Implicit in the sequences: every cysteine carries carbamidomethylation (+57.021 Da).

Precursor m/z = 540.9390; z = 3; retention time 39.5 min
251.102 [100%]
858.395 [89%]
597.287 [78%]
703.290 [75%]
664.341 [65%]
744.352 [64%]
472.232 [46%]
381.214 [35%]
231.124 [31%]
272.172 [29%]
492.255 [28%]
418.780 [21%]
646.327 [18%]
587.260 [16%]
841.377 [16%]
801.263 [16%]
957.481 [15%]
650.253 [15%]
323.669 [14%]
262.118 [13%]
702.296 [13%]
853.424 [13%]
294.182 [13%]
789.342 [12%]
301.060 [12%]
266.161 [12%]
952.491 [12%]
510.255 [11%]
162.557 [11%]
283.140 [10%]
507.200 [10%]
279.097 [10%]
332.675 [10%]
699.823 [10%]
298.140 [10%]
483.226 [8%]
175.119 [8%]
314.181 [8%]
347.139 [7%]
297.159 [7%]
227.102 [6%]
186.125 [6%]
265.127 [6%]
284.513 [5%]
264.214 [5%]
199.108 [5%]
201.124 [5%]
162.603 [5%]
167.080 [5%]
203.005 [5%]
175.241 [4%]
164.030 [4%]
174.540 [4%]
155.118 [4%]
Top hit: KHPEATVNFSEFSK
Posterior probability: 99%
Other candidates: n/a
Chemical formula: C73H109N19O23
Mass error: +0.5 ppm
Intensity explained: 47%
Bonds covered: 8 of 13
Neutral mass: 1619.795 Da
Annotated peaks:
ion	m/z
y7	858.395
y5	597.287
b6	664.341
y6	744.352
y3	381.214
b4	492.255
b6-H2O	646.327
y7-NH3	841.377
y8	957.481
b6-H2O++	323.669
internal-NF	262.118
b2	266.161
y4	510.255
b6++	332.675
internal-PEA	298.140
internal-PE	227.102
internal-PE-CO	199.108
internal-TV	201.124

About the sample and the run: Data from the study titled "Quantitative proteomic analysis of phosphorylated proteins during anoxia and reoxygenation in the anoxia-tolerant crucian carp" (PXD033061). The sample was sourced from Carassius carassius. The sample: material: brain; extract: phosphopeptides (TiO2 enrichment). Digestion of the proteins employed trypsin. Instrument of acquisition: Q Exactive.